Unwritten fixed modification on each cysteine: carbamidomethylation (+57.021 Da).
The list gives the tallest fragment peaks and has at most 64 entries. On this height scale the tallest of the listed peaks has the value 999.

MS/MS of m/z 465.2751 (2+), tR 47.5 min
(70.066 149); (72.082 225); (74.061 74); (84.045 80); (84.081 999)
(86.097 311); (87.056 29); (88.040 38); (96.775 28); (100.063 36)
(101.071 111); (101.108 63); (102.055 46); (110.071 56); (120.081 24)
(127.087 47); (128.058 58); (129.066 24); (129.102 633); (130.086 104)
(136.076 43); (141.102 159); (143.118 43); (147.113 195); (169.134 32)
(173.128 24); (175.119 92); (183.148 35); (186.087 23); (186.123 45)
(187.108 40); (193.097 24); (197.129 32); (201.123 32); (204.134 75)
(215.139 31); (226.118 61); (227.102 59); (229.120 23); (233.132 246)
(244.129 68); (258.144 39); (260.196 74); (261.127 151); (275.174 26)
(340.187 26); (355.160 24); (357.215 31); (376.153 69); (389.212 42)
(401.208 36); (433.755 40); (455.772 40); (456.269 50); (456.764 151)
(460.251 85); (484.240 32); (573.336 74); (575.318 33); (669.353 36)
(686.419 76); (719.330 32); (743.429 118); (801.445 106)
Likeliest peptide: KDLLANQK
Posterior probability: 0.99
Mods: none
Calculated monoisotopic mass: 928.5342 Da
Mass error: +1.6 ppm
Matched intensity: 59%
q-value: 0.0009
Precursor neutral mass: 928.536 Da
Specificity: one end was not made by the enzyme
Fragment assignments:
84.081 → imm. K-NH3
129.102 → y1-H2O+
86.097 → imm. L/I
147.113 → y1+
456.764 → precursor-NH3++
101.071 → imm. Q
801.445 → y7+
130.086 → y1-NH3+
460.251 → y4+
84.045 → imm. Q-NH3
686.419 → y6+
573.336 → y5+
244.129 → b2+
101.108 → a1+
226.118 → b2-H2O+
227.102 → b2-NH3+
456.269 → precursor-H2O++
389.212 → y3+
258.144 → y2-NH3+
88.040 → imm. D
357.215 → b3+
87.056 → imm. N
340.187 → b3-NH3+
275.174 → y2+

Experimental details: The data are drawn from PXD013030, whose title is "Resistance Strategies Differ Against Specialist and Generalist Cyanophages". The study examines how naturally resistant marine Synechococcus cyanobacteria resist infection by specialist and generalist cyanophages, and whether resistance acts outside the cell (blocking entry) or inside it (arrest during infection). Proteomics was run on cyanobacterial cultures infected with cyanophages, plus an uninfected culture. The sample: organism: Synechococcus; treatment: cyanophage infection. The peptides come from proteins digested with trypsin. Acquisition: HCD on Q Exactive.